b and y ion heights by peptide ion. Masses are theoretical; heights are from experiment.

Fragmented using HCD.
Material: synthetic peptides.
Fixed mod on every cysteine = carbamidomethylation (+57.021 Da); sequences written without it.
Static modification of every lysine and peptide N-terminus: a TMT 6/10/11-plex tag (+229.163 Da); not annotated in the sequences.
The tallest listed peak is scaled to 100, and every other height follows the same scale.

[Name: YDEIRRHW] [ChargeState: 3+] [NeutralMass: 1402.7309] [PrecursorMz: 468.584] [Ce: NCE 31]
Product m/z,height,assignment
205.097,16.0,y1
327.683,1.0,y4(2+)
342.156,12.0,y2
384.225,95.0,y5(2+)
393.234,8.0,b1
448.746,46.0,y6(2+)
453.748,6.0,b5(2+)
498.257,6.0,y3
506.260,4.0,y7(2+)
508.260,100.0,b2
531.798,46.0,b6(2+)
600.328,11.0,b7(2+)
637.303,86.0,b3
750.387,5.0,b4
906.488,5.0,b5
1062.589,1.0,b6

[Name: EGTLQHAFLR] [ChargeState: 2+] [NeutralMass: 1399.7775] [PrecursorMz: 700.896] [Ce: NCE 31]
Product m/z,height,assignment
175.119,77.8,y1
359.213,55.6,b1
448.245,66.7,b6(2+)
483.764,100.0,b7(2+)
506.309,22.2,y4
517.282,22.2,b3
557.298,100.0,b8(2+)
613.840,44.4,b9(2+)
630.366,11.1,b4
643.367,22.2,y5
758.425,55.6,b5
771.426,22.2,y6
884.510,22.2,y7
895.484,33.3,b6
966.521,22.2,b7
985.558,11.1,y8
1042.579,88.9,y9
1113.589,22.2,b8
1226.673,55.6,b9

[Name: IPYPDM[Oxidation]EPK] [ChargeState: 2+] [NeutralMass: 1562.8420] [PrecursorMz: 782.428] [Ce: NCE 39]
Product m/z,height,assignment
343.254,73.0,b1
376.276,10.0,y1
440.307,5.0,b2
473.328,100.0,y2
481.247,7.0,y6(2+)
562.778,2.0,y7(2+)
602.371,8.0,y3
603.370,12.0,b3
749.406,5.0,y4
815.450,5.0,b5
864.433,2.0,y5
961.486,6.0,y6
962.485,1.0,b6
1221.602,3.0,y8